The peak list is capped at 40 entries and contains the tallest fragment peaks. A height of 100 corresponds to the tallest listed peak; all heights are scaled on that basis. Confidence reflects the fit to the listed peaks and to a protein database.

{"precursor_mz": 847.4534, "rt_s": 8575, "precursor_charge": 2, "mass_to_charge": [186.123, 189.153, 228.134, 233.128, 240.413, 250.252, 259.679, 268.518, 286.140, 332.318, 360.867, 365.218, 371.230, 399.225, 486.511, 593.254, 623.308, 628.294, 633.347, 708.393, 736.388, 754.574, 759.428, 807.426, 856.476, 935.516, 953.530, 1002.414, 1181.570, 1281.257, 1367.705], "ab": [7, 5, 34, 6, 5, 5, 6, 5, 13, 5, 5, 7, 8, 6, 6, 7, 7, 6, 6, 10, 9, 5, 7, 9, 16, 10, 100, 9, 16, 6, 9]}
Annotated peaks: 759.43 (y7), 856.48 (y8), 953.53 (y9), 1367.71 (y13), 228.13 (b2), 628.29 (b6), 935.52 (y9-18), 365.22 (LPPG internal), 623.31 (PPGIEE internal)
Putative peptide: INVGDELPPGIEELAK [strong, 90%]
Formula: C75H124N18O26; Monoisotopic mass: 1692.8934 Da; Precursor error: -0.7 ppm; Share of listed intensity explained: 55%; Cleavages seen: 6 of 15; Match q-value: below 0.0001; Protein: DNA-directed RNA polymerase subunit beta (rpoB, Q8KG15); Precursor neutral mass: 1692.892 Da; Order not fixed by the main ion series: I1-N2, G4-E6, G10-K16

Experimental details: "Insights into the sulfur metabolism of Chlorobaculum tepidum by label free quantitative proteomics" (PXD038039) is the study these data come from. Species sampled: Chlorobaculum tepidum TLS. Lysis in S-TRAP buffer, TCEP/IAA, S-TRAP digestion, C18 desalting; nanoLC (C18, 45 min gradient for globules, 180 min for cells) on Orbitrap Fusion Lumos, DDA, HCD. Recorded for this sample: material: whole cell lysate; time: 40 hours post incubation. Digestion of the proteins employed trypsin. The peptide ions were fragmented by HCD.